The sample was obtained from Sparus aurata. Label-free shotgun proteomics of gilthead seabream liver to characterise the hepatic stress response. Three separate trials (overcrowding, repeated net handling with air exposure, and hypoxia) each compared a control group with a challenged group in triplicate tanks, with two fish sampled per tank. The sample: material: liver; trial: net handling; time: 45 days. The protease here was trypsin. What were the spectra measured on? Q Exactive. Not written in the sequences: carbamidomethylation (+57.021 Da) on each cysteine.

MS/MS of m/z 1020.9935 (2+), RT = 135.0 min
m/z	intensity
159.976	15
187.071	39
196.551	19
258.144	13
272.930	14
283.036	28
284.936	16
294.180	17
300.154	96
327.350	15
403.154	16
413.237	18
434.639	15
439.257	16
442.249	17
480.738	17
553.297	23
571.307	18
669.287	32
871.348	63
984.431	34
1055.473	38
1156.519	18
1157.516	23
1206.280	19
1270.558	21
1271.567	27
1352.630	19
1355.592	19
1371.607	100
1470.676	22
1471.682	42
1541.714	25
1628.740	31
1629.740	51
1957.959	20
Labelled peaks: y2 +FK at 294.180; y5 +DEM at 669.287; y7 +SD at 871.348; y8 +L at 984.431; y9 +A at 1055.473; y10 +T at 1156.519; y11 +N at 1270.558; y12 +T at 1371.607; y13 +V at 1470.676; y14 +A at 1541.714; y15 +S at 1628.740; b2 +GE at 187.071; b3 +L at 300.154; b4 +L at 413.237; b6 +SA at 571.307; b6-H2O at 553.297; internal SAV at 258.144; y10 isotope at 1157.516; y11 isotope at 1271.567; y15 isotope at 1629.740
Peptide: GELLSAVTNTALSDDEMFK, confident
Molecular formula: C87H141N21O33S
Theoretical neutral mass: 2039.9721 Da
Error: +0.2 ppm
Intensity explained: 70%
Cleavages seen: 13 of 18